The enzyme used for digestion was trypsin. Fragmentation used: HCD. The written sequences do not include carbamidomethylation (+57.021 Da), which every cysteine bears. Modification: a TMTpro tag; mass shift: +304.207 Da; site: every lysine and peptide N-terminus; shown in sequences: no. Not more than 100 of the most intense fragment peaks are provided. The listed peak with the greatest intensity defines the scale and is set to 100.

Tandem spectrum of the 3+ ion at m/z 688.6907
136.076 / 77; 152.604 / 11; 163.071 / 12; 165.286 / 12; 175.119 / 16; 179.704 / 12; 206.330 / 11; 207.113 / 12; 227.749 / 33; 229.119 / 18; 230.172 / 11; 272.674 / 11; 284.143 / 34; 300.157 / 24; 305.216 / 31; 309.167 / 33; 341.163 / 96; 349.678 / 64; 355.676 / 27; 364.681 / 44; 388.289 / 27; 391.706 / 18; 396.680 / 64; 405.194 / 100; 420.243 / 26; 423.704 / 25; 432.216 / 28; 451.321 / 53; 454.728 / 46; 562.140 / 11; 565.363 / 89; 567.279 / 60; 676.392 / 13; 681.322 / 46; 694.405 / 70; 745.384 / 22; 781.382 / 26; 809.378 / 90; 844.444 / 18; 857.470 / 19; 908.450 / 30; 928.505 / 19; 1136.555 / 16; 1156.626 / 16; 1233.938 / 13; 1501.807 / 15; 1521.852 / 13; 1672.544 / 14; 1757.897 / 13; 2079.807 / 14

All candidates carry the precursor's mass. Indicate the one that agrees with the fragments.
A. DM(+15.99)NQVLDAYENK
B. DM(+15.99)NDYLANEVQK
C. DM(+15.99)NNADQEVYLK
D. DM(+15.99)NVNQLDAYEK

Answer: A (DM(+15.99)NQVLDAYENK). Matched b and y ions by option: 12 for A, 4 for B, 4 for C and 4 for D.

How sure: near certain
Fragment matches:
  136.076 Imm-Y
  300.157 int LDA
  305.216 tag ion
  420.243 b1
  451.321 y1
  565.363 y2
  567.279 b2
  676.392 y3-18
  681.322 b3
  694.405 y3
  745.384 b4-64
  781.382 a4
  809.378 b4
  844.444 b5-64
  857.470 y4
  908.450 b5
  928.505 y5
  1136.555 b7
  1156.626 y7